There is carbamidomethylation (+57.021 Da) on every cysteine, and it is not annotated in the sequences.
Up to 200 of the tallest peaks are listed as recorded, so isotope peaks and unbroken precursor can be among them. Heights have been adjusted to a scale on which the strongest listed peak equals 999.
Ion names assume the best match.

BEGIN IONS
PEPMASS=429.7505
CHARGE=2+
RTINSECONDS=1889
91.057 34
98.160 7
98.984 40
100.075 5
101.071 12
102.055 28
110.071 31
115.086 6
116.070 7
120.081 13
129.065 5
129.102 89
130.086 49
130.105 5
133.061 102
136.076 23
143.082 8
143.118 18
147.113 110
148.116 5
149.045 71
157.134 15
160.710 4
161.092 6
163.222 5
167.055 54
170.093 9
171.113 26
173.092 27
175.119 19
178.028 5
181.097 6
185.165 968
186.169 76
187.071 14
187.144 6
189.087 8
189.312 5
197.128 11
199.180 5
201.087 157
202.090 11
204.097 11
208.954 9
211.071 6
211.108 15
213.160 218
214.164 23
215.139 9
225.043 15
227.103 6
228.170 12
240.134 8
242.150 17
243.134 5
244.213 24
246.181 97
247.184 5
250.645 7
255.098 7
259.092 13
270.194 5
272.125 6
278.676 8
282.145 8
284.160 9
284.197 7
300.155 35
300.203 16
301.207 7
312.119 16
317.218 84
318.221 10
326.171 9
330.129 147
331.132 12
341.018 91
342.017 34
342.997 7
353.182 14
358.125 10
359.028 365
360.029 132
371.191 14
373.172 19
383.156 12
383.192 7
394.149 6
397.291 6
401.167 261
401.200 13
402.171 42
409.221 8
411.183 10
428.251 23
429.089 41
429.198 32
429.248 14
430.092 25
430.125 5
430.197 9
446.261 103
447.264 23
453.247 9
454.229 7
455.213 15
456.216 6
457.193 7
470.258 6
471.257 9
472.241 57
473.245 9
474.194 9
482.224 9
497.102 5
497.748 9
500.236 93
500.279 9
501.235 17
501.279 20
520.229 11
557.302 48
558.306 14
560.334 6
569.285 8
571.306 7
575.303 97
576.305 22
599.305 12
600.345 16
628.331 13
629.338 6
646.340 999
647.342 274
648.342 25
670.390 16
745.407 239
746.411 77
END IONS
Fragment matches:
- y1+ +K, 147.11
- y2+ +V, 246.18
- y3+ +A, 317.22
- y4+ +E, 446.26
- y5+ +E, 575.30
- y6+ +A, 646.34
- y7+ +V, 745.41
- b2+ +LV, 213.16
- b3+ +A, 284.20
- y1-H2O+, 129.10
- y1-NH3+, 130.09
- y2-H2O+, 228.17
- y4-H2O+, 428.25
- y6-H2O+, 628.33
- a2+, 185.17
- int VA-CO, 143.12
- int VA, 171.11
- int AE-CO, 173.09
- int AE, 201.09
- int EE, 259.09
- int VAE-H2O, 282.15
- int VAE, 300.16
- int AEE-H2O, 312.12
- int AEE, 330.13
- int AEEA, 401.17
- int VAEE, 429.20
- immonium E, 102.06
- y1-H2O+ isotope, 130.11
- y1+ isotope, 148.12
- a2+ isotope, 186.17
- int AE isotope, 202.09
- b2+ isotope, 214.16
- y2+ isotope, 247.18
- y3+ isotope, 318.22
- int AEE isotope, 331.13
- int AEEA isotope, 402.17
- y4+ isotope, 447.26
- y5+ isotope, 576.31
- y6-H2O+ isotope, 629.34
- y6+ isotope, 647.34
- y6+ 2nd isotope, 648.34
- y7+ isotope, 746.41
Possible identities:
* LVAEEAVK (firm, 99%)
PTMs: none; Calculated monoisotopic mass: 857.4858 Da; Mass error: +0.7 ppm; Matched intensity: 69%; Cleavages seen: 7 of 7; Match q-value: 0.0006; Order not shown by the fragments: none

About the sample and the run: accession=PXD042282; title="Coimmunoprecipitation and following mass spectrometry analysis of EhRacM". The sample was obtained from Entamoeba histolytica HM-1:IMSS. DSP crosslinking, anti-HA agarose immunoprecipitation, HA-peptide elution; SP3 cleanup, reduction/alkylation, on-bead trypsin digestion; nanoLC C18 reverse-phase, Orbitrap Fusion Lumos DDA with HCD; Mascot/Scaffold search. Recorded for this sample: strain: HM-1:IMSS; material: trophozoites; genotype: empty vector (pEhEx-HA mock); treatment: DSP crosslinking; medium: BIS medium; extract: anti-HA co-immunoprecipitation eluate. Digested with trypsin. The instrument in this experiment was Orbitrap Fusion Lumos.